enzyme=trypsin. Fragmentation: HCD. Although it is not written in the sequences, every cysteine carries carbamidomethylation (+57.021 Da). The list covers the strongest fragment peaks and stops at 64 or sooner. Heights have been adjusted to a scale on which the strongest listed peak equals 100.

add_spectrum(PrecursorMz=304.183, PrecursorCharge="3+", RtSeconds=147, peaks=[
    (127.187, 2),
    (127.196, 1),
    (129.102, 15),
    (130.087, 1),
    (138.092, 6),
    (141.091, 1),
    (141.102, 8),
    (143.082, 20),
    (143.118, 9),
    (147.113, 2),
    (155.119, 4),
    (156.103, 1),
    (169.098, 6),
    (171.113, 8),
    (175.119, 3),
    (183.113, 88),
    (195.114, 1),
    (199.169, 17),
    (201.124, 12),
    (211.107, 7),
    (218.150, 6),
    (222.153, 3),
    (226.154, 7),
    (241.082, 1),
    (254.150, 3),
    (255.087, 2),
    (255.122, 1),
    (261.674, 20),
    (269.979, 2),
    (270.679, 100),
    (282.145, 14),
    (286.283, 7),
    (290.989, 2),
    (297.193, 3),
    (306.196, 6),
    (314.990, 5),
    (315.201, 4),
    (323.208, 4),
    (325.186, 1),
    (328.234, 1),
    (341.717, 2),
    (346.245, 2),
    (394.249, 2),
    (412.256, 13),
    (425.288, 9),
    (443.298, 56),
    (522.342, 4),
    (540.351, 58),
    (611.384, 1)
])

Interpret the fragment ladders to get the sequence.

With a charge of 3+, the precursor at m/z 304.183 amounts to 909.527 Da as a neutral molecule.

y series, C-terminal end first, starting from the mass of water plus a proton (19.018):
y1 147.113: +128.095 = K
y2 218.150: +71.037 = A
y3 346.245: +128.095 = K
y4 443.298: +97.053 = P
y5 540.351: +97.053 = P
y6 611.384: +71.033 = A
What is left from the last y ion to MH+: 299.15 = a gap that could be L/I + W

What the steps support is <gap 299.15>APPKAK; they leave the rest open.

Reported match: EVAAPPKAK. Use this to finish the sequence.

- EVA: calculated 299.148, observed 299.15
Peptide mass: 909.528 Da (calculated).

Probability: 0.99
Peak assignments:
  129.102 y1-H2O
  130.087 y1-NH3
  141.102 AP-CO internal
  143.082 AA internal
  143.118 VA-CO internal
  147.113 y1
  169.098 AP internal
  171.113 VA internal
  195.114 PP internal
  201.124 a2
  211.107 b2-H2O
  218.150 y2
  222.153 y4(2+)
  226.154 PK internal
  270.679 y5(2+)
  282.145 b3-H2O
  297.193 PKA internal
  306.196 y6(2+)
  323.208 PPK internal
  328.234 y3-H2O
  341.717 y7(2+)
  346.245 y3
  425.288 y4-H2O
  443.298 y4
  540.351 y5
  611.384 y6